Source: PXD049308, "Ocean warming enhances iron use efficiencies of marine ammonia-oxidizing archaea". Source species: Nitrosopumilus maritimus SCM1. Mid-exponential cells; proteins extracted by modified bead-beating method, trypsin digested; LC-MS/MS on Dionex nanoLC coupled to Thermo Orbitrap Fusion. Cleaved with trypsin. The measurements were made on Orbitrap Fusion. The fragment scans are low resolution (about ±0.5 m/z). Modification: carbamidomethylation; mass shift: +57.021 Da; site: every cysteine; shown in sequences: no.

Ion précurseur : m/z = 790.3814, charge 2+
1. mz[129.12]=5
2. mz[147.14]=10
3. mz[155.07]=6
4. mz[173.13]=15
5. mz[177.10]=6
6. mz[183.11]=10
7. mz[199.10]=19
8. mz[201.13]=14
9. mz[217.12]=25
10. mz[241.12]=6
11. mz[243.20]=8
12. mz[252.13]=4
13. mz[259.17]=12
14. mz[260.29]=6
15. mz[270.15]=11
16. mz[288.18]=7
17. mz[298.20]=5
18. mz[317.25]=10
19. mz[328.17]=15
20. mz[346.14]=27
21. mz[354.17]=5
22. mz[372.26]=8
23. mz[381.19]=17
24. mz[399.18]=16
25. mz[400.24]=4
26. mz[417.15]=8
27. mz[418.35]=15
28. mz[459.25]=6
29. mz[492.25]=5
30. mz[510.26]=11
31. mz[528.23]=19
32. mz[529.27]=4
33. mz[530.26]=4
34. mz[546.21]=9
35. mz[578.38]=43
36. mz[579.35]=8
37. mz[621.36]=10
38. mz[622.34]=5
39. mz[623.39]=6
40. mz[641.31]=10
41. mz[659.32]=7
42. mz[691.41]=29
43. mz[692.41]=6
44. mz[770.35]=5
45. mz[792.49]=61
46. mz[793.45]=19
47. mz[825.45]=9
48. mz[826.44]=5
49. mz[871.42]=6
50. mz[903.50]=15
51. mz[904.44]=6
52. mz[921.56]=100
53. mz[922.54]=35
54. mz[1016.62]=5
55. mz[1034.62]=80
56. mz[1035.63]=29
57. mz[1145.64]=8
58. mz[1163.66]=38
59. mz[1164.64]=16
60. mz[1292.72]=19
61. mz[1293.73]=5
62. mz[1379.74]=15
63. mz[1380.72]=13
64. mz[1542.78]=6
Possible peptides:
#1 EASEELETICTGIK | confident, 99%
Modifications: only the fixed ones | Calculated monoisotopic mass: 1578.7447 Da | Backbone bonds with an ion: 11 of 13 | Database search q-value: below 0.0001 | From protein: Cobalamin (Vitamin B12) biosynthesis CbiX protein (Nmar_0081, A9A120) | Neutral mass: 1578.748 Da
Fragment assignments: y1-H2O (129.12), y1 (147.14), a2 (173.13), b2-H2O (183.11), b2 (201.13), y2-NH3 (243.20), b3-H2O (270.15), b3 (288.18), y3 (317.25), b4-H2O (399.18), b4 (417.15), y4 (418.35), b5-H2O (528.23), b5 (546.21), y5 (578.38), y5 iso1 (579.35), b6-H2O (641.31), b6 (659.32), y6 (691.41), y6 iso1 (692.41), b7-H2O (770.35), y7 (792.49), y7 iso1 (793.45), b8-H2O (871.42), y8-H2O (903.50), y8 (921.56), y8 iso1 (922.54), y9-H2O (1016.62), y9 (1034.62), y9 iso1 (1035.63), y10-H2O (1145.64), y10 (1163.66), y10 iso1 (1164.64), y11 (1292.72), y11 iso1 (1293.73), y12 (1379.74), y12 iso1 (1380.72)